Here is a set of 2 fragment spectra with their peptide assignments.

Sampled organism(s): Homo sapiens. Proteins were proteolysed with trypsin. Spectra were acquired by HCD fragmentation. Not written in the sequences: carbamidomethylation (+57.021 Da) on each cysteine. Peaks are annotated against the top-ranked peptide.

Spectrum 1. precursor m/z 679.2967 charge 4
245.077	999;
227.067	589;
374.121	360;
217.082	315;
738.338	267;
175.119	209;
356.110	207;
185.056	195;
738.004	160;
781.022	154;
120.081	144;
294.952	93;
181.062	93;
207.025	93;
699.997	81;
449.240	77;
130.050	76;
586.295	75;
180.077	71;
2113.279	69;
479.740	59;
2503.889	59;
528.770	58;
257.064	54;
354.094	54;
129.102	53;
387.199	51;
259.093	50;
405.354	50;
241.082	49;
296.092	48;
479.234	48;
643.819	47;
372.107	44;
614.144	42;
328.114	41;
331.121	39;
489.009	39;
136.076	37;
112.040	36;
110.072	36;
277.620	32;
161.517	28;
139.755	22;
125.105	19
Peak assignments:
| m/z | ion |
|---|---|
| 245.08 | b(2) |
| 227.07 | b(2)-H2O |
| 374.12 | b(3) |
| 217.08 | a(2) |
| 738.34 | y(17)+++ isotope |
| 175.12 | y(1) |
| 356.11 | b(3)-H2O |
| 738.00 | y(17)+++ |
| 781.02 | y(18)+++ |
| 120.08 | imm. F |
| 449.24 | y(3) |
| 130.05 | b(1) |
| 586.30 | y(4) |
| 528.77 | y(8)++ |
| 259.09 | EE internal |
| 241.08 | EE-H2O internal |
| 479.23 | y(7)++ |
| 643.82 | y(10)++ |
| 136.08 | imm. Y |
| 110.07 | imm. H |
Possible sequences:
  [+42.0106]-SDEEDFQDEYKTEVPHHHHHR, 99%
Mods: acetylation on the N-terminus | Calculated mass: 2713.1542 Da | Explained intensity: 73% | Taxon: Homo sapiens | Precursor neutral mass: 2713.158 Da

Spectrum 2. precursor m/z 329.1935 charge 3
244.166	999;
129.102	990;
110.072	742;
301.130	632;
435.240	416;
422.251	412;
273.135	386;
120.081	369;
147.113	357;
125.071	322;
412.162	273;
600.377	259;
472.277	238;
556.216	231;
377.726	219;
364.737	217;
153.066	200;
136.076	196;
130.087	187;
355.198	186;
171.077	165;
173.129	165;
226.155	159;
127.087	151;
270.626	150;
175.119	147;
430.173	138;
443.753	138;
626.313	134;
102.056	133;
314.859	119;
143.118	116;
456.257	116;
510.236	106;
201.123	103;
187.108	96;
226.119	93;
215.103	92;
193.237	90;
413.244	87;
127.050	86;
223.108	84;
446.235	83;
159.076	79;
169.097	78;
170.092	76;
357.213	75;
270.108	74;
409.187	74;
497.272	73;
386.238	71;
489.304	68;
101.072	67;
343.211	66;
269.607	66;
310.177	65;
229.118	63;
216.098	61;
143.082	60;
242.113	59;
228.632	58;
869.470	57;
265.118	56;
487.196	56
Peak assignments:
| m/z | ion |
|---|---|
| 244.17 | y(2) |
| 129.10 | y(1)-H2O |
| 422.25 | y(7)++ |
| 147.11 | y(1) |
| 600.38 | y(5) |
| 472.28 | y(4) |
| 364.74 | y(6)++ |
| 130.09 | y(1)-NH3 |
| 355.20 | y(3)-H2O |
| 226.16 | y(2)-H2O |
| 102.06 | imm. E |
| 187.11 | y(3)++ |
| 413.24 | y(7)-H2O++ |
| 357.21 | KVE internal |
| 497.27 | b(4)-NH3 |
| 143.08 | b(1) |
Possible sequences:
  [+43.0058]-VDKKVEPK, 99%
Mods: carbamylation on the N-terminus | Calculated mass: 984.5604 Da | Explained intensity: 38% | Precursor neutral mass: 984.559 Da